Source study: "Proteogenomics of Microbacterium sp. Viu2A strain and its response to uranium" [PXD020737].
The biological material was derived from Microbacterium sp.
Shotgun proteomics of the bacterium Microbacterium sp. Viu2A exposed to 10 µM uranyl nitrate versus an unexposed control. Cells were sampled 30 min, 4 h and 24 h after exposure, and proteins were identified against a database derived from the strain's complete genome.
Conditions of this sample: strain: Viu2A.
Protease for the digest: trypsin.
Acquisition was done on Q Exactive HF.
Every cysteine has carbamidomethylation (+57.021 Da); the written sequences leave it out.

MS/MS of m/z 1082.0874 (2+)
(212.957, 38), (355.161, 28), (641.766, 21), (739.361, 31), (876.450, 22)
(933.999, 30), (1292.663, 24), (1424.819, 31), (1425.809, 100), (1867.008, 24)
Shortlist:
- VPTPEGASPQDVLNAVQTVLK | 60%
- something unlisted | 40%
Observed mass: 2162.160 Da
Fragment matches: y13 (1424.819); b8 (739.361); internal PEGA (355.161); y17-17^2+ (876.450)